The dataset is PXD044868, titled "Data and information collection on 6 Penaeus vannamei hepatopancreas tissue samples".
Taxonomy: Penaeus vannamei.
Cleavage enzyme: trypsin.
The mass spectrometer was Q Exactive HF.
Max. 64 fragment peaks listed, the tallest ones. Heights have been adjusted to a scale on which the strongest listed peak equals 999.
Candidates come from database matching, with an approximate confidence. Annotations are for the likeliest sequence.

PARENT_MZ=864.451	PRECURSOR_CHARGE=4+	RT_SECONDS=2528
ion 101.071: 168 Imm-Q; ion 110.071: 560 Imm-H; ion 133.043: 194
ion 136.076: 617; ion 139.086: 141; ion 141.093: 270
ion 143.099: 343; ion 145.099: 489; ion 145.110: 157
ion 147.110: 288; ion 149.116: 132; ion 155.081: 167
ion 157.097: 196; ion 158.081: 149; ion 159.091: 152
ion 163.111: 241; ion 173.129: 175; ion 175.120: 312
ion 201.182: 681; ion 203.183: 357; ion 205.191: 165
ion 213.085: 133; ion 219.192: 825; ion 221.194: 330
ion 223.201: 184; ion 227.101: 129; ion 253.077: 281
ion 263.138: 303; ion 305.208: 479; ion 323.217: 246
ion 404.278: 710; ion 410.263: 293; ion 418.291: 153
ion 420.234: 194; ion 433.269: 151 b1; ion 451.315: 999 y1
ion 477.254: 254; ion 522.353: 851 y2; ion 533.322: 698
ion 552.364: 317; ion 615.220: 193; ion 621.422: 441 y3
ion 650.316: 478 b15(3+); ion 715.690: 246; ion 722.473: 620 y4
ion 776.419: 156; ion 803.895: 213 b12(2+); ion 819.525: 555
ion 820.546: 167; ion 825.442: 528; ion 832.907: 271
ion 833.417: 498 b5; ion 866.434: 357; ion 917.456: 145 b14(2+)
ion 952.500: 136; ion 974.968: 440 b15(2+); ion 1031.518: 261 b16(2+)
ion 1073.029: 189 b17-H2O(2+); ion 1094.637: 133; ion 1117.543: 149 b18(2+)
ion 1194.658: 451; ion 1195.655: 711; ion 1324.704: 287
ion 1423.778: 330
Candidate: (+304.21)-QAEAELAEAHDHINDITAQNGSLTVAK(+304.21) (prob. 90%)
Elemental formula: C133[13C]14H240N42[15N]2O51; Backbone bonds with an ion: 11 of 26; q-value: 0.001; Precursor neutral mass: 3453.775 Da; Residues whose order the peaks leave open: A2-E5, L6-H12, I13-N14, T17-A18, Q19-L23